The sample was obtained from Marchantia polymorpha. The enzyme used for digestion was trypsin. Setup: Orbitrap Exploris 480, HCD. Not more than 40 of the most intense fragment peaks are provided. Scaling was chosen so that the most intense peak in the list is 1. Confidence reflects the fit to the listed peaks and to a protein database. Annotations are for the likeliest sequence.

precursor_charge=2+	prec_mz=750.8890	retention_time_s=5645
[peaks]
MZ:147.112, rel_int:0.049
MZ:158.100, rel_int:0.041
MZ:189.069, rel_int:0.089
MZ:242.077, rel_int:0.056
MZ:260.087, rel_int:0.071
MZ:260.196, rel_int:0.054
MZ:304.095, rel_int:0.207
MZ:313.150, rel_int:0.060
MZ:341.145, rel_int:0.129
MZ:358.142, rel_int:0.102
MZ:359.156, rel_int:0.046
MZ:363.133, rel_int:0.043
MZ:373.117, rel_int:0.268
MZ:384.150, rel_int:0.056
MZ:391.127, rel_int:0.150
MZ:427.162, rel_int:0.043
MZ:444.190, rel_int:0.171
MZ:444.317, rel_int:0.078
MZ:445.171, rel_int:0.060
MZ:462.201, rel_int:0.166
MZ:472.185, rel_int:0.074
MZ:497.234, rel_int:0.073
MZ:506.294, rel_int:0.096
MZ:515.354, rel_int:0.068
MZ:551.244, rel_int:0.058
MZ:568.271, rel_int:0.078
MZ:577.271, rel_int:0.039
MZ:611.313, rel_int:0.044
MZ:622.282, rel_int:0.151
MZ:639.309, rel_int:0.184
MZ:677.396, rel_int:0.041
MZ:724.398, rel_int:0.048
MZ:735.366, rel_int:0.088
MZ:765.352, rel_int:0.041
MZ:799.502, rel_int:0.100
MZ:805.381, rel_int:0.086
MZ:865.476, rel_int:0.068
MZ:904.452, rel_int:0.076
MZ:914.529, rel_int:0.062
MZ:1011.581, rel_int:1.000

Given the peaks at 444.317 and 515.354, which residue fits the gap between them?
Observed 71.037, residue mass 71.037, matched to alanine (A).

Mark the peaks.
  147.11 y1
  260.20 y2
  444.32 y4
  515.35 y5
  799.50 y8
  914.53 y9
  1011.58 y10
  506.29 y10^2
  189.07 b2
  304.10 b3
  391.13 b4
  373.12 b4-H2O
  472.19 b5-H2O
  363.13 a4
  242.08 internal-GDS-H2O
  260.09 internal-GDS
  359.16 internal-GDSV
  384.15 internal-PDGN
  497.23 internal-PDGNL
  568.27 internal-PDGNLA

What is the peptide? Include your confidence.
MGDSVPDGNLAAILK (confident, 99%)

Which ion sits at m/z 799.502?
That peak, m/z 799.502, is y8: the last 8 residues (GNLAAILK), charge 1+.

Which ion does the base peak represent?
The signal at m/z 1011.581 is annotated y10: the last 10 residues (PDGNLAAILK), charge 1+.

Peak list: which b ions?
b2, b3 and b4.